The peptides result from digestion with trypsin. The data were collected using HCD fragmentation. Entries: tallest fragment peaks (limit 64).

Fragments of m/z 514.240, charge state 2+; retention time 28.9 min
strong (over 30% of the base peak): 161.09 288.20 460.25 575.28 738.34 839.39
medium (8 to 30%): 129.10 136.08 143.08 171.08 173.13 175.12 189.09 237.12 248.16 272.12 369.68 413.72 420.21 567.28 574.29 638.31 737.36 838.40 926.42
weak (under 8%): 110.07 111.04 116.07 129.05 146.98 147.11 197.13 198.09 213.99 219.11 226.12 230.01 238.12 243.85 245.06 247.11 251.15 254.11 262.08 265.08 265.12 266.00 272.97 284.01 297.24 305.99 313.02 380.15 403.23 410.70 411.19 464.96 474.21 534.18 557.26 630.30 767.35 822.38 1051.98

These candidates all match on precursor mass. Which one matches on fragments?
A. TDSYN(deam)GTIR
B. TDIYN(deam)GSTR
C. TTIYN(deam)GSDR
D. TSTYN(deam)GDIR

D

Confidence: 90%
Fragment annotation:
  175.12 y1
  288.20 y2
  403.23 y3
  460.25 y4
  575.28 y5
  738.34 y6
  369.68 y6++
  839.39 y7
  926.42 y8
  189.09 b2
  557.26 y5-H2O
  411.19 y7-H2O++
  171.08 b2-H2O
  272.12 b3-H2O
  161.09 a2
  237.12 int. TY-CO
  247.11 int. TY-H2O
  265.12 int. TY
  136.08 imm(Y)